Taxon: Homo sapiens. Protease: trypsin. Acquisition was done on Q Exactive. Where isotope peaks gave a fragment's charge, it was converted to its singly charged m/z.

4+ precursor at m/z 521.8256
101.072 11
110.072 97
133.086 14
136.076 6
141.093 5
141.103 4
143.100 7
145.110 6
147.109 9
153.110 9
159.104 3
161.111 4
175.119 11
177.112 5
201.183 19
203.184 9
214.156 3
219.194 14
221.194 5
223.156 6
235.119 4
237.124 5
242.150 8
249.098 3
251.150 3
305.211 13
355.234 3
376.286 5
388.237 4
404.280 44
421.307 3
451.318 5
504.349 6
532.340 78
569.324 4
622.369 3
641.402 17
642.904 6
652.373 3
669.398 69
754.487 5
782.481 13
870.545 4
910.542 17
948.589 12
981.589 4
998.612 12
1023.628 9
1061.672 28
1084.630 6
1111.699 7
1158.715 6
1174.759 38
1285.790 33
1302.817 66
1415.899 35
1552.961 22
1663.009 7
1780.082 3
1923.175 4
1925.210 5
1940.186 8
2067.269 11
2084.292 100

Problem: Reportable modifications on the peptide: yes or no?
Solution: Yes. Modification list: an iTRAQ 8-plex tag on the N-terminus and an iTRAQ 8-plex tag on K9.

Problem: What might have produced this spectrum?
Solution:
  (+304.21)-VQHIQLLQK(+304.21)NVR [99%]

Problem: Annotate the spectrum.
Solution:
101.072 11 immonium Q
110.072 97 immonium H
133.086 14 unassigned
136.076 6 unassigned
141.093 5 unassigned
141.103 4 unassigned
143.100 7 unassigned
145.110 6 unassigned
147.109 9 unassigned
153.110 9 unassigned
159.104 3 unassigned
161.111 4 unassigned
175.119 11 y1
177.112 5 unassigned
201.183 19 unassigned
203.184 9 unassigned
214.156 3 int IQ-CO
219.194 14 unassigned
221.194 5 unassigned
223.156 6 int HI-CO
235.119 4 unassigned
237.124 5 unassigned
242.150 8 int IQ
249.098 3 unassigned
251.150 3 int HI
305.211 13 tag ion
355.234 3 int IQL
376.286 5 a1
388.237 4 unassigned
404.280 44 b1
421.307 3 unassigned
451.318 5 unassigned
504.349 6 a2
532.340 78 b2
569.324 4 unassigned
622.369 3 unassigned
641.402 17 a3
642.904 6 unassigned
652.373 3 b3-NH3
669.398 69 b3
754.487 5 a4
782.481 13 b4
870.545 4 unassigned
910.542 17 b5
948.589 12 y5
981.589 4 unassigned
998.612 12 unassigned
1023.628 9 b6
1061.672 28 y6
1084.630 6 unassigned
1111.699 7 unassigned
1158.715 6 unassigned
1174.759 38 y7
1285.790 33 y8-NH3
1302.817 66 y8
1415.899 35 y9
1552.961 22 y10
1663.009 7 unassigned
1780.082 3 unassigned
1923.175 4 unassigned
1925.210 5 unassigned
1940.186 8 unassigned
2067.269 11 unassigned
2084.292 100 prec